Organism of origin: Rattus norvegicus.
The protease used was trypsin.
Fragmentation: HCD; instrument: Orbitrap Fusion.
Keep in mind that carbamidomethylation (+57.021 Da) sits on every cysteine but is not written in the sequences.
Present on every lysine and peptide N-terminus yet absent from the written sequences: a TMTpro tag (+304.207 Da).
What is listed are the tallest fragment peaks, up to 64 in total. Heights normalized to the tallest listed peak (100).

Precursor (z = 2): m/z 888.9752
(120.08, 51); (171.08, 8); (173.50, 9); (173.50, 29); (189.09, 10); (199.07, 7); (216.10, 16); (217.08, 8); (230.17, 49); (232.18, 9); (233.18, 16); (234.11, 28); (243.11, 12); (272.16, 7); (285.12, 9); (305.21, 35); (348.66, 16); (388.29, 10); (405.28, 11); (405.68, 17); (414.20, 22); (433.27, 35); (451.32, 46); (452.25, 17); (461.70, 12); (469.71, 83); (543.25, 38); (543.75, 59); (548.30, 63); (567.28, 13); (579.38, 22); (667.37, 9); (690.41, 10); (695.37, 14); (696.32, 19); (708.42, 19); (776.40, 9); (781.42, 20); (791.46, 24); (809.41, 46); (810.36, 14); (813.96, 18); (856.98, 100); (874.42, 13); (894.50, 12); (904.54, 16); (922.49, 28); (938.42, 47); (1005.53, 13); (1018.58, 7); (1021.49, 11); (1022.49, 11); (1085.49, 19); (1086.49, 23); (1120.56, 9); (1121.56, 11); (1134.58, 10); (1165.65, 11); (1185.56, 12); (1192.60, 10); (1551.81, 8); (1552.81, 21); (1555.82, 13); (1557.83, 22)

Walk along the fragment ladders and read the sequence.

Precursor: m/z 888.9752; charge: 2+; neutral mass: 1775.936 Da.

y series | from C-terminus | start H2O + H+ (19.018):
y1 451.32: +432.30 = K(+304.21)
y2 579.38: +128.06 = Q
y3 708.42: +129.04 = E
From the final y ion to the whole peptide (MH+): 1068.52 = unidentified residues

Beginning at a proton (1.007), read the b ions from the N-terminus:
b1 433.27: +432.26 = Q with the terminal +304.21
b2 548.30: +115.03 = D
b3 695.37: +147.07 = F
b4 809.41: +114.04 = N
b5 922.49: +113.08 = L/I

b 922.49 plus y 708.42 differs from the neutral mass plus two protons by 147.04 = M(+15.99)

Matched peptide: QDFNLM[+15.9949]EQK. Calculated mass: 1775.937 Da. The masses do not tell L from I, so that choice is not read from the ladders.

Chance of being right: 99%
Annotation:
m/z 120.08: immonium F
m/z 305.21: intact tag
m/z 405.28: a1
m/z 433.27: b1
m/z 451.32: y1
m/z 548.30: b2
m/z 579.38: y2
m/z 667.37: a3
m/z 690.41: y3-18
m/z 695.37: b3
m/z 708.42: y3
m/z 781.42: a4
m/z 791.46: y4-64
m/z 809.41: b4
m/z 856.98: parent-64^2+
m/z 894.50: a5
m/z 904.54: y5-64
m/z 922.49: b5
m/z 1005.53: b6-64
m/z 1018.58: y6-64
m/z 1134.58: b7-64
m/z 1165.65: y7-64